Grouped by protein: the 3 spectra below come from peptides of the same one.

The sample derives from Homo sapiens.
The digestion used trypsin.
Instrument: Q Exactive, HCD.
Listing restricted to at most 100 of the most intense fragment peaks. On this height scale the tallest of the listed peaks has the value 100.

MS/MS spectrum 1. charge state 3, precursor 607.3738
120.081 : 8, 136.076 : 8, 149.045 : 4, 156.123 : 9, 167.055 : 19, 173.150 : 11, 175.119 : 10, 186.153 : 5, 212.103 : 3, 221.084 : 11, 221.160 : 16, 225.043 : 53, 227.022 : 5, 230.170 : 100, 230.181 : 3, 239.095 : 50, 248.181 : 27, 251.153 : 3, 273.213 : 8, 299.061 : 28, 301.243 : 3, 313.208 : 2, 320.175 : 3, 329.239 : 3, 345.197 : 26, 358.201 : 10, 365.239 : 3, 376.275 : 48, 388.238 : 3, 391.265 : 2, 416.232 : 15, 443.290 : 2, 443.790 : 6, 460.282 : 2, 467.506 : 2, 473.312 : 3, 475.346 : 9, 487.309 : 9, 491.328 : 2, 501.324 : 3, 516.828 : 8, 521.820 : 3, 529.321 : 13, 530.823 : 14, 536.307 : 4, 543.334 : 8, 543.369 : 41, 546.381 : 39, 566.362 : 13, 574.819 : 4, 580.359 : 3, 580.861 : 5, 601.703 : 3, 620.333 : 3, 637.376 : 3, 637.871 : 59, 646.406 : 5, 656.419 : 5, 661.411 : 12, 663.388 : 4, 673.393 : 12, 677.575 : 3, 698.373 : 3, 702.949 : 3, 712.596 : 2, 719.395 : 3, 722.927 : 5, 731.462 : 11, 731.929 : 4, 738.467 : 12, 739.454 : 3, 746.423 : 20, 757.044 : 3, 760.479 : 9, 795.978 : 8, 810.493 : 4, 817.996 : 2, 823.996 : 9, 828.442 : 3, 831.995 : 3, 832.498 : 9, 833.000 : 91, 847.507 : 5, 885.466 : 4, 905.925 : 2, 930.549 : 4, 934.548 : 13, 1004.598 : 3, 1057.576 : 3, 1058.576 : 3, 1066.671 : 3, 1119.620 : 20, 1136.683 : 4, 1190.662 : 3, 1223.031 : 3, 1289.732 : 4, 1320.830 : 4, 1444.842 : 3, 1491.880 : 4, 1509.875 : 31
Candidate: [TMT6plex]-DALK[TMT6plex]SSVDAVK[TMT6plex], probability 0.99
Ion assignments: {"230.17": "tag ion", "345.20": "b1", "376.28": "y1", "388.24": "a2", "416.23": "b2", "443.79": "b4++", "475.35": "y2", "487.31": "b5++", "501.32": "a3", "521.82": "b6-H2O++", "529.32": "b3", "530.82": "b6++", "546.38": "y3", "580.36": "b7++", "601.70": "precursor-NH3+++", "637.87": "b8++", "646.41": "y8++", "661.41": "y4", "673.39": "b9++", "702.95": "y9++", "722.93": "b10++", "738.47": "y10++", "760.48": "y5", "847.51": "y6", "934.55": "y7", "1444.84": "b10"}

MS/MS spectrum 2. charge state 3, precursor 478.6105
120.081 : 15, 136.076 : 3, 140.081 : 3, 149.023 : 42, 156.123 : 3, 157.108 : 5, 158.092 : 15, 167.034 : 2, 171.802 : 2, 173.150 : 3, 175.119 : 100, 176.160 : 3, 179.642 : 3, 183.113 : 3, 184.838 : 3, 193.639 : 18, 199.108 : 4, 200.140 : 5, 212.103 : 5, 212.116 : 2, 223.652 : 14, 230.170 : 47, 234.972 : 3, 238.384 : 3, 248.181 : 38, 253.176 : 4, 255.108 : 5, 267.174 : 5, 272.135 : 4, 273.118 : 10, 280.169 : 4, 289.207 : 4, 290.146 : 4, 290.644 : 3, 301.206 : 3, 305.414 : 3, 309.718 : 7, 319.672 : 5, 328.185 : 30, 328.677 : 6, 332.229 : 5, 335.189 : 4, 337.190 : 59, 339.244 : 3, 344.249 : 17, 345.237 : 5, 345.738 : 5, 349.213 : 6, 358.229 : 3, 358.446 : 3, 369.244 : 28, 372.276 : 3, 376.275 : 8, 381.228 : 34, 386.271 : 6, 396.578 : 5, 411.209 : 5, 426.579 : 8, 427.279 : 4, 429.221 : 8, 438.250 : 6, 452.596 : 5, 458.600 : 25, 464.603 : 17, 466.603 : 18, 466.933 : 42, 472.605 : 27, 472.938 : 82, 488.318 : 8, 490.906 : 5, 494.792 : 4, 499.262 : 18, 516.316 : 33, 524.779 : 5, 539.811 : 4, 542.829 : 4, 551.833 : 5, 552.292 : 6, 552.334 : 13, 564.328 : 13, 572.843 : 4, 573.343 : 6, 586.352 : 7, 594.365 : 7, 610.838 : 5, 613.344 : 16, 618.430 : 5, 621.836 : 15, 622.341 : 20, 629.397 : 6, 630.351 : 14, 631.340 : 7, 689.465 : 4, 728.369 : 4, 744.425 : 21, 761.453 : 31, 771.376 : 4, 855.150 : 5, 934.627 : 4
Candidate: [TMT6plex]-RFIDNLRDR, probability 0.99
Ion assignments: {"120.08": "Imm-F", "157.11": "y1-H2O", "158.09": "y1-NH3", "175.12": "y1", "193.64": "b1++", "230.17": "tag ion", "267.17": "b2++", "272.14": "y2-H2O", "273.12": "y2-NH3", "280.17": "y4++", "290.15": "y2", "328.19": "y5-H2O++", "328.68": "y5-NH3++", "337.19": "y5++", "381.23": "b4++", "386.27": "b1", "429.22": "y3-NH3", "438.25": "b5++", "472.61": "precursor-H2O+++", "472.94": "precursor-NH3+++", "494.79": "b6++", "499.26": "internal DNLR", "516.32": "b2-NH3", "524.78": "y8++", "564.33": "b7-NH3++", "572.84": "b7++", "618.43": "a3", "629.40": "b3-NH3", "630.35": "b8++", "744.43": "b4-NH3", "761.45": "b4", "771.38": "y6-NH3"}

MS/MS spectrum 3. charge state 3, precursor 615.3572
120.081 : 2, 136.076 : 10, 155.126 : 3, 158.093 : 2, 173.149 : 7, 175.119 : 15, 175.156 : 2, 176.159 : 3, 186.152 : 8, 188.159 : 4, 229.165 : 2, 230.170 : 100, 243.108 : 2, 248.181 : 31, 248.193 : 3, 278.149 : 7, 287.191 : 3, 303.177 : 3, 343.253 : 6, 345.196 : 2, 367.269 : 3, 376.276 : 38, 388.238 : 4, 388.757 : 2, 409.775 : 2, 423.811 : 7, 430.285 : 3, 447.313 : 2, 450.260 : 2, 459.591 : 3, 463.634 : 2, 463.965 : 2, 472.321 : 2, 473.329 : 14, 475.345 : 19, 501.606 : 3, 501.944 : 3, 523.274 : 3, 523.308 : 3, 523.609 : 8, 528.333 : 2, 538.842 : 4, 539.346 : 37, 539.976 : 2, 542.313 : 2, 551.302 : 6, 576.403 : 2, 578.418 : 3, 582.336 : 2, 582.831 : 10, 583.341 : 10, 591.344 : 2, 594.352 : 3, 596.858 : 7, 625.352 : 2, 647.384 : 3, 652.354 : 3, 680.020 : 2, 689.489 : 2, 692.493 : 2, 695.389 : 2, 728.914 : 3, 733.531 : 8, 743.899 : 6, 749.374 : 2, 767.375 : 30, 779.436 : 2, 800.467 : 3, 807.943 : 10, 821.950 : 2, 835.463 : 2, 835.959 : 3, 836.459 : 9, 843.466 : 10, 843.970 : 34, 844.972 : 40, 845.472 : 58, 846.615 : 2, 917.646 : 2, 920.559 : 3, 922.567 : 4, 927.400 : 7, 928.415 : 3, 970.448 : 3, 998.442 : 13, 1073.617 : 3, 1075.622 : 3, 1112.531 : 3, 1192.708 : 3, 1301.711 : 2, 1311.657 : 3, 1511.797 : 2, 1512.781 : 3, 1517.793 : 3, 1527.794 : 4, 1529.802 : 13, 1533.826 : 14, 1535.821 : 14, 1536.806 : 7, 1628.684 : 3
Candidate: [TMT6plex]-GTYTDC[Carbamidomethyl]AIK[TMT6plex]K[TMT6plex], probability 0.99
Ion assignments: {"136.08": "Imm-Y", "230.17": "tag ion", "287.19": "b1", "367.27": "y2++", "376.28": "y1", "388.24": "b2", "423.81": "y3++", "523.31": "a3", "539.35": "y5++", "551.30": "b3", "596.86": "y6++", "647.38": "y7++", "652.35": "b4", "728.91": "y8++", "733.53": "y2", "767.38": "b5", "779.44": "y9++", "846.62": "y3", "917.65": "y4", "927.40": "b6", "970.45": "a7", "998.44": "b7", "1192.71": "y6"}

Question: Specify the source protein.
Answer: Collagen alpha-1(VI) chain (COL6A1, P12109).

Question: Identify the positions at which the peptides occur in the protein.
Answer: RFIDNLRDR (68-76), DALKSSVDAVK (111-121), GTYTDCAIKK (126-135).

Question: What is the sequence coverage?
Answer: 3% of the sequence (30 out of 1028 residues).